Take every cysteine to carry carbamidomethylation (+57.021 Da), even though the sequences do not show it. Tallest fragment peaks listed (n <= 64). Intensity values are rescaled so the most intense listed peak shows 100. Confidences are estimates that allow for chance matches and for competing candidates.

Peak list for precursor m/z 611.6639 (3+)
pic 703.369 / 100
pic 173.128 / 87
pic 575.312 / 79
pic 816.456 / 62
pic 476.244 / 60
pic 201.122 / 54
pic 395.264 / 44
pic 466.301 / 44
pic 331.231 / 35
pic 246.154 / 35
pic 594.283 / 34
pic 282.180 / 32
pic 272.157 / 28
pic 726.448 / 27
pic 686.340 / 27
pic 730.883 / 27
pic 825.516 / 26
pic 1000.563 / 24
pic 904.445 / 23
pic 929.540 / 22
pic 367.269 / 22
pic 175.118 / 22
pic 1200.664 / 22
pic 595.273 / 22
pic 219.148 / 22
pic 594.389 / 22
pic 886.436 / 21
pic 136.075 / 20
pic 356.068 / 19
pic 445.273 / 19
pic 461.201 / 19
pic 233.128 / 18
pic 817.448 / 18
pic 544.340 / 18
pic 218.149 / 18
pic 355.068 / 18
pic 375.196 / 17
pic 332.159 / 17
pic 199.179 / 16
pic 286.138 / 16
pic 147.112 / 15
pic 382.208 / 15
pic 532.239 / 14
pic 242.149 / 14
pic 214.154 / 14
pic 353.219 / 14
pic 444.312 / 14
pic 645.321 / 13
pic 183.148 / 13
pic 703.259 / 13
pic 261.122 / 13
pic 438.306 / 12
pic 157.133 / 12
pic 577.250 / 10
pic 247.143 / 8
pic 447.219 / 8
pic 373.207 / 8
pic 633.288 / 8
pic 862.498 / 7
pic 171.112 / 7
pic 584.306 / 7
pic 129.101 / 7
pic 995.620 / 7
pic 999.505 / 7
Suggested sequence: SLATPYAEALLQVTEAR, firm
Formula: C81H133N21O27; Error: +1.0 ppm; Share of listed intensity explained: 57%; Observed mass: 1831.970 Da; Cleavage: one end was not made by the enzyme; Order taken from the database: S1-L2, P5-Y6, A7-E8
Marked peaks:
ion	m/z
y1	175.118
y2	246.154
y3	375.196
y4	476.244
y5	575.312
y6	703.369
y7	816.456
y8	929.540
y9	1000.563
y11	1200.664
y13++	730.883
b2	201.122
b3	272.157
b4	373.207
b9	904.445
b7-H2O	686.340
b9-H2O	886.436
b10-H2O	999.505
a2	173.128
int. LQ-CO	214.154
int. PY-CO	233.128
int. LQ	242.149
int. PY	261.122
int. PYA	332.159
int. PYAE	461.201
int. PYAEA	532.239
int. PYAEAL	645.321
Imm-Y	136.075

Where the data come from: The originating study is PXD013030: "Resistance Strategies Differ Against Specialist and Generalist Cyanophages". Recorded for this sample: organism: Synechococcus; treatment: cyanophage infection. Digestion protease: trypsin. Recorded with HCD fragmentation (instrument: Q Exactive).